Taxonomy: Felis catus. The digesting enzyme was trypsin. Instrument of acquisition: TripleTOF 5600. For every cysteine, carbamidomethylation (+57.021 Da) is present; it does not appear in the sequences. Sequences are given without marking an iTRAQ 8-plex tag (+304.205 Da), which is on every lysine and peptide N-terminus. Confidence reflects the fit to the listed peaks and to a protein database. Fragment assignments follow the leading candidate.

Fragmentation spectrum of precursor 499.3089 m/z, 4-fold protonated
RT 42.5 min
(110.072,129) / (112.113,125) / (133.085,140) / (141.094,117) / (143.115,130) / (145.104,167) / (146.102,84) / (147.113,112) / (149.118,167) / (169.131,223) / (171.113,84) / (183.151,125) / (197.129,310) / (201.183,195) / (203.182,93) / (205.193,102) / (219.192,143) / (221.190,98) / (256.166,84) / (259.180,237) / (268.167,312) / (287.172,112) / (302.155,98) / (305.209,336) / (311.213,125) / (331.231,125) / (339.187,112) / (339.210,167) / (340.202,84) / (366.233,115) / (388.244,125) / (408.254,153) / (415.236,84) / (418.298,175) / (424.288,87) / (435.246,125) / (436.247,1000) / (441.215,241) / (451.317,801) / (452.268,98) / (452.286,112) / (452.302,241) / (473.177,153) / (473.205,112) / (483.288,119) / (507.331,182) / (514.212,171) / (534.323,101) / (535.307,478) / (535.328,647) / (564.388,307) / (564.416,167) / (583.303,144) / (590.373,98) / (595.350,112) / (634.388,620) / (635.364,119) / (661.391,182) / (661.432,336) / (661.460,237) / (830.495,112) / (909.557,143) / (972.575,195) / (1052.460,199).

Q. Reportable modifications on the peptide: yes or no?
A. None.

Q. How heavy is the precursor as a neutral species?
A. In daltons, 1993.206, from (m/z − 1.00728) × 4.

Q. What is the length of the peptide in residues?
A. Residue count: 13.

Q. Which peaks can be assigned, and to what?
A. 451.317 -> y1 +K; 661.460 -> y3 +PL; 331.231 -> y3^2+; 909.557 -> y5 +FT; 436.247 -> b1 +M; 535.328 -> b2 +V; 634.388 -> b3 +V; 830.495 -> b5 +PV; 972.575 -> b7 +AA; 408.254 -> a1; 507.331 -> a2; 256.166 -> internal AAL; 268.167 -> internal PVA; 452.286 -> internal PVAAL; 305.209 -> cleaved tag

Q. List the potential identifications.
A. MVVPVAALFTPLK (prob. 0.99)

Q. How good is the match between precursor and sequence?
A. Taking 499.3138 as the calculated m/z, the error equals -9.7 ppm.

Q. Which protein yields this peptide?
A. Protein transport protein SEC23 (SEC23A, A0ABI7X7P2), residues 34 to 46.

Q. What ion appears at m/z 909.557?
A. The ion observed at m/z 909.557 is y5. It represents the last 5 residues (FTPLK), charge 1+.